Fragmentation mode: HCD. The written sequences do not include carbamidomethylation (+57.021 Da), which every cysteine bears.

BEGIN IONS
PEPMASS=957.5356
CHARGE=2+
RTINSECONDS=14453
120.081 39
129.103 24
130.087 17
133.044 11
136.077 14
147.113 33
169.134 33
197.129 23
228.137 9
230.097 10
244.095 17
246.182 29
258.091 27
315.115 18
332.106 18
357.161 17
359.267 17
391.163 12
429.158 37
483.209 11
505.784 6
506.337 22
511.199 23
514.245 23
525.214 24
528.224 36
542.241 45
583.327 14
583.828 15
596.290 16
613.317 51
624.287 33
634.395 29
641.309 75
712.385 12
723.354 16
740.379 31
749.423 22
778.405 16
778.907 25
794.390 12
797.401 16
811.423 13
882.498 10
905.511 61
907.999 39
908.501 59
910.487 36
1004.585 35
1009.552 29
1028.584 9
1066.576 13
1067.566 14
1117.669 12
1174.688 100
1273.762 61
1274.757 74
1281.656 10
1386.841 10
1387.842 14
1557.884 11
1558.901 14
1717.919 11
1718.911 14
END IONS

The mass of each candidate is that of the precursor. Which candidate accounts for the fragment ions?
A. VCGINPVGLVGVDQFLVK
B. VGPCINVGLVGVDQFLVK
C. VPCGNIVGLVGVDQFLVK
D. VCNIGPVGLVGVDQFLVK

VPCGNIVGLVGVDQFLVK, listed as C. Looking at matched b and y ions, we get 18 for A, 18 for B, 22 for C and 18 for D.

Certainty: very strong
Fragment ions:
imm. F: 120.081
y(1)-H2O: 129.103
y(1)-NH3: 130.087
imm. C(cam): 133.044
y(1): 147.113
a(2): 169.134
b(2): 197.129
internal NI: 228.137
internal PC-CO: 230.097
internal DQ: 244.095
y(2): 246.182
internal PC: 258.091
internal PCG: 315.115
internal CGN: 332.106
b(3): 357.161
y(3): 359.267
internal DQF: 391.163
internal PCGN: 429.158
y(4): 506.337
b(5)-NH3: 511.199
b(5): 528.224
internal PCGNI: 542.241
a(6): 613.317
b(6)-NH3: 624.287
y(5): 634.395
b(6): 641.309
a(7): 712.385
b(7)-NH3: 723.354
b(7): 740.379
y(6): 749.423
b(8): 797.401
y(8): 905.511
y(17)++: 907.999
y(17)++ iso1: 908.501
b(9): 910.487
y(9): 1004.585
b(10): 1009.552
b(11): 1066.576
y(10): 1117.669
y(11): 1174.688
y(12): 1273.762
y(12) iso1: 1274.757
y(13): 1386.841
y(13) iso1: 1387.842